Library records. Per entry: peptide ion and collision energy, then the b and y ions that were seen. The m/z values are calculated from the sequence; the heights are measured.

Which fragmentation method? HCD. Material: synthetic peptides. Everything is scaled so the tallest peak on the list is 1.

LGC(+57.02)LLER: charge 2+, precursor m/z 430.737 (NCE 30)
171.113 | 0.13 [b2] / 175.119 | 0.17 [y1] / 304.162 | 0.13 [y2] / 331.143 | 0.19 [b3] / 345.684 | 0.09 [y5++] /
417.246 | 0.39 [y3] / 444.228 | 0.02 [b4] / 530.330 | 0.39 [y4] / 690.360 | 0.40 [y5] / 747.382 | 1.00 [y6]

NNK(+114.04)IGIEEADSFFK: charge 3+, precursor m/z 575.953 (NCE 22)
147.113 | 0.17 [y1] / 229.093 | 0.17 [b2] / 294.181 | 0.18 [y2] / 357.676 | 0.07 [y6++] / 377.714 | 0.16 [b6++] /
422.198 | 0.05 [y7++] / 441.250 | 0.09 [y3] / 442.235 | 0.24 [b7++] / 471.231 | 0.27 [b3] / 486.719 | 0.26 [y8++] /
506.757 | 0.13 [b8++] / 528.282 | 0.28 [y4] / 571.772 | 0.06 [y10++] / 584.315 | 0.31 [b4] / 628.314 | 0.32 [y11++] /
641.337 | 0.28 [b5] / 643.309 | 0.54 [y5] / 714.346 | 0.98 [y6] / 749.383 | 0.63 [y12++] / 754.421 | 0.42 [b6] /
806.404 | 0.23 [y13++] / 843.388 | 1.00 [y7] / 883.463 | 0.10 [b7] / 972.431 | 0.66 [y8] / 1142.536 | 0.09 [y10]

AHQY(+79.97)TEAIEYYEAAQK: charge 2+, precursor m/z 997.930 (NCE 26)
147.113 | 0.10 [y1] / 209.103 | 1.00 [b2] / 275.171 | 0.10 [y2] / 337.162 | 0.37 [b3] / 346.208 | 0.42 [y3] /
417.246 | 0.15 [y4] / 546.288 | 0.17 [y5] / 580.192 | 0.34 [b4] / 643.758 | 0.11 [b10++] / 681.239 | 0.11 [b5] /
709.352 | 0.43 [y6] / 810.282 | 0.31 [b6] / 872.415 | 0.46 [y7] / 881.319 | 0.43 [b7] / 893.882 | 0.70 [y14++] /
962.412 | 0.45 [y15++] / 994.403 | 0.67 [b8] / 1001.457 | 0.85 [y8] / 1114.542 | 0.36 [y9] / 1123.446 | 0.52 [b9] /
1185.579 | 0.36 [y10] / 1286.509 | 0.31 [b10] / 1314.621 | 0.11 [y11] / 1415.669 | 0.16 [y12] / 1449.572 | 0.16 [b11] /
1578.615 | 0.12 [b12] / 1658.699 | 0.31 [y13]

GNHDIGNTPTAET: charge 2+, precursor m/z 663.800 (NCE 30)
120.066 | 0.19 [y1] / 172.072 | 0.02 [b2] / 249.108 | 0.15 [y2] / 309.131 | 0.11 [b3] / 320.145 | 0.09 [y3] /
405.180 | 0.08 [b8++] / 421.193 | 0.08 [y4] / 424.158 | 0.33 [b4] / 453.707 | 0.10 [b9++] / 504.231 | 0.16 [b10++] /
518.246 | 0.66 [y5] / 537.242 | 0.43 [b5] / 539.749 | 0.13 [b11++] / 594.263 | 0.14 [b6] / 604.271 | 0.15 [b12++] /
619.293 | 0.10 [y6] / 708.306 | 0.32 [b7] / 809.354 | 1.00 [b8] / 906.406 | 0.03 [b9] / 1007.454 | 0.15 [b10] /
1078.491 | 0.27 [b11] / 1207.534 | 0.04 [b12]

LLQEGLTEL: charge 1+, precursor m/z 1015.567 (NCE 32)
227.175 | 0.76 [b2] / 261.145 | 0.12 [y2] / 355.234 | 1.00 [b3] / 362.192 | 0.27 [y3] / 484.277 | 0.37 [b4] /
541.298 | 0.98 [b5] / 654.382 | 0.42 [b6] / 661.340 | 0.17 [y6] / 755.430 | 0.24 [b7] / 789.399 | 0.22 [y7]

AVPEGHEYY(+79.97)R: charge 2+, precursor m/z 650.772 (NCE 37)
171.113 | 0.08 [b2] / 175.119 | 0.15 [y1] / 418.149 | 0.09 [y2] / 424.160 | 0.32 [y5++] / 452.671 | 0.41 [y6++] /
517.192 | 0.20 [y7++] / 565.719 | 1.00 [y8++] / 581.212 | 0.42 [y3] / 615.253 | 0.02 [y9++] / 710.255 | 0.35 [y4] /
847.313 | 0.25 [y5] / 904.335 | 0.83 [y6] / 1033.377 | 0.23 [y7] / 1130.430 | 0.46 [y8]

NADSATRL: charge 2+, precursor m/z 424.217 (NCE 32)
132.102 | 0.03 [y1] / 186.087 | 0.27 [b2] / 288.203 | 0.05 [y2] / 301.114 | 0.04 [b3] / 389.251 | 0.25 [y3] /
460.288 | 0.24 [y4] / 547.320 | 0.84 [y5] / 662.347 | 1.00 [y6] / 733.384 | 0.20 [y7]

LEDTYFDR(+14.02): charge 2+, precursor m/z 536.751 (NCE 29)
189.135 | 0.13 [y1] / 243.134 | 0.29 [b2] / 304.162 | 0.03 [y2] / 358.161 | 0.10 [b3] / 451.230 | 0.18 [y3] /
614.293 | 0.23 [y4] / 715.341 | 0.28 [y5] / 830.368 | 1.00 [y6] / 959.411 | 0.30 [y7]

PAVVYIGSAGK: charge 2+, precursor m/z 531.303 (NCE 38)
147.113 | 0.07 [y1] / 169.097 | 1.00 [b2] / 204.134 | 0.19 [y2] / 268.166 | 0.46 [b3] / 275.171 | 0.15 [y3] /
362.203 | 0.22 [y4] / 367.234 | 0.07 [b4] / 419.225 | 0.46 [y5] / 530.297 | 0.04 [b5] / 532.309 | 0.26 [y6] /
695.372 | 0.35 [y7] / 794.441 | 0.22 [y8] / 893.509 | 0.14 [y9] / 964.546 | 0.10 [y10]

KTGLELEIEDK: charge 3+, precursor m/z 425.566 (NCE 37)
147.113 | 0.50 [y1] / 230.150 | 0.07 [b2] / 252.637 | 0.03 [y4++] / 262.140 | 1.00 [y2] / 287.171 | 0.07 [b3] /
391.182 | 0.44 [y3] / 400.255 | 0.30 [b4] / 504.266 | 0.46 [y4] / 523.274 | 0.01 [y9++] / 529.298 | 0.42 [b5] /
633.309 | 0.22 [y5] / 642.382 | 0.12 [b6] / 746.393 | 0.05 [y6] / 771.425 | 0.03 [b7]

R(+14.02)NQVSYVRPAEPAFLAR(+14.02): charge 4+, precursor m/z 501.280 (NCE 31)
189.135 | 0.11 [y1] / 207.116 | 0.03 [b3++] / 260.172 | 0.12 [y2] / 260.666 | 0.04 [y4++] / 285.167 | 0.02 [b2] /
344.711 | 0.10 [y6++] / 373.256 | 0.18 [y3] / 413.226 | 0.18 [b3] / 494.932 | 0.01 [b13+++] / 509.283 | 0.02 [b8++] /
512.294 | 0.04 [b4] / 520.324 | 0.36 [y4] / 591.361 | 0.12 [y5] / 593.328 | 0.02 [b10++] / 599.326 | 0.04 [b5] /
620.862 | 0.05 [y11++] / 657.849 | 1.00 [b11++] / 688.414 | 0.06 [y6] / 702.393 | 0.11 [y12++] / 741.894 | 0.27 [b13++] /
745.909 | 0.25 [y13++] / 815.428 | 0.02 [b14++] / 985.547 | 0.02 [y9]

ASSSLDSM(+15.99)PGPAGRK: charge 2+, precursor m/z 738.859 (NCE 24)
458.737 | 0.12 [y9++] / 561.251 | 0.38 [b6] / 659.825 | 0.25 [y13++] / 682.399 | 1.00 [y7] / 795.319 | 0.12 [b8] /
916.467 | 0.62 [y9] / 1031.494 | 0.25 [y10]

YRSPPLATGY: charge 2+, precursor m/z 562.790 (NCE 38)
182.081 | 1.00 [y1] / 239.103 | 0.73 [y2] / 301.158 | 0.15 [b5++] / 320.172 | 0.16 [b2] / 340.150 | 0.14 [y3] /
357.700 | 0.03 [b6++] / 393.219 | 0.02 [b7++] / 407.204 | 0.28 [b3] / 411.187 | 0.01 [y4] / 443.743 | 0.02 [b8++] /
504.257 | 0.05 [b4] / 601.309 | 0.04 [b5] / 621.324 | 0.01 [y6] / 714.393 | 0.74 [b6] / 718.377 | 0.02 [y7] /
785.430 | 0.68 [b7] / 886.478 | 0.13 [b8] / 943.500 | 0.17 [b9] / 961.510 | 0.02 [y9]

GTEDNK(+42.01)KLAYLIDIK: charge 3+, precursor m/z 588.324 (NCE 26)
147.113 | 0.08 [y1] / 159.076 | 0.18 [b2] / 260.197 | 0.35 [y2] / 375.224 | 0.08 [y3] / 382.731 | 0.05 [y6++] /
403.146 | 0.02 [b4] / 408.198 | 0.02 [b7++] / 464.740 | 0.06 [b8++] / 488.308 | 0.18 [y4] / 500.259 | 0.06 [b9++] /
538.839 | 0.03 [y9++] / 581.791 | 0.03 [b10++] / 601.392 | 0.26 [y5] / 623.892 | 0.06 [y10++] / 638.333 | 0.02 [b11++] /
680.914 | 0.13 [y11++] / 687.294 | 0.04 [b6] / 738.427 | 0.47 [y12++] / 752.388 | 0.04 [b13++] / 764.455 | 0.44 [y6] /
802.948 | 1.00 [y13++] / 815.389 | 0.06 [b7] / 835.492 | 0.25 [y7] / 928.473 | 0.04 [b8] / 948.576 | 0.10 [y8] /
999.511 | 0.08 [b9] / 1076.671 | 0.03 [y9] / 1162.574 | 0.04 [b10]